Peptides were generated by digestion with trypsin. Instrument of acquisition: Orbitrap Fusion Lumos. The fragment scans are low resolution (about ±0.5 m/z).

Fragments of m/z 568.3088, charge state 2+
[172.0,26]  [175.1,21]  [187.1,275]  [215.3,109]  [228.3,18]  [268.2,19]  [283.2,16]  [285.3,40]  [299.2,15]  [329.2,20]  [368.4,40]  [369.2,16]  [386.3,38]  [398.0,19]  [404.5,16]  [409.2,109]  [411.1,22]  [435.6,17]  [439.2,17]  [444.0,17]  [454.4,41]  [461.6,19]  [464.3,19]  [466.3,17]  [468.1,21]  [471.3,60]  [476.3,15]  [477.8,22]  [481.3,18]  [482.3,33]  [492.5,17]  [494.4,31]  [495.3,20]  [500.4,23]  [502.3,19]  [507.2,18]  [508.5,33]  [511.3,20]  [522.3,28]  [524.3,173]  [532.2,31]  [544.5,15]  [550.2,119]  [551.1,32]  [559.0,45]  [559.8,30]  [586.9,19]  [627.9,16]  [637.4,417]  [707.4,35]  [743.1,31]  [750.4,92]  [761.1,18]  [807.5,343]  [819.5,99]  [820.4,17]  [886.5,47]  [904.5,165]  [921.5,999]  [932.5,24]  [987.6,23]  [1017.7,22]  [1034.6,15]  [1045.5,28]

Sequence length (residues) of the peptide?
10 amino acid residues.

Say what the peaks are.
ion	m/z
y1	175.1
a2	187.1
b2	215.3
b4-H2O	368.4
b4	386.3
y3	409.2
b5-NH3	482.3
y4	524.3
y5	637.4
y6	750.4
y7	807.5
y8-NH3	904.5
y8	921.5

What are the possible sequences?
TLNGIIDSFR
Conf.: 99%

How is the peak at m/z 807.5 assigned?
Peak m/z 807.5 -> y7: the last 7 residues (GIIDSFR), charge 1+.

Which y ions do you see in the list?
y1, y3, y4, y5, y6, y7 and y8.

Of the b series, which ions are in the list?
b2 and b4.